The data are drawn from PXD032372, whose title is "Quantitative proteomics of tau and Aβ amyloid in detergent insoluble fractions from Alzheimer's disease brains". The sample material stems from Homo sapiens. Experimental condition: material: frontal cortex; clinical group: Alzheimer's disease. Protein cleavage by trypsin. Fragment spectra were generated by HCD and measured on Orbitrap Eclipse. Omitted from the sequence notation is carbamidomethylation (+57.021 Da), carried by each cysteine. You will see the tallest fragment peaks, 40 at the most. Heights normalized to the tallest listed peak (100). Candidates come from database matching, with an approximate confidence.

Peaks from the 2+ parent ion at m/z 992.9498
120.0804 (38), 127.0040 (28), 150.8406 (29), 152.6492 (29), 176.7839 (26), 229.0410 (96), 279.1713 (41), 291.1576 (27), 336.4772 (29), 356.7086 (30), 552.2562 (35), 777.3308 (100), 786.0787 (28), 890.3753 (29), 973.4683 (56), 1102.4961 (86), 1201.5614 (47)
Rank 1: FNSSHGFPVEVDSDTSIF, 90%
Calculated mass: 1983.8850 Da
Precursor error: +0.0 ppm
Matched intensity: 49%
Bond coverage: 5 of 17
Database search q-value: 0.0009
Protein match: E3 ubiquitin-protein ligase parkin (PRKN, O60260)
Order not shown by the fragments: F1-F7, P8-V9, D12-S16, I17-F18
Interpreted peaks: F immonium at 120.0804, y2 at 279.1713, b7 at 777.3308, b9 at 973.4683, b10 at 1102.4961, b11 at 1201.5614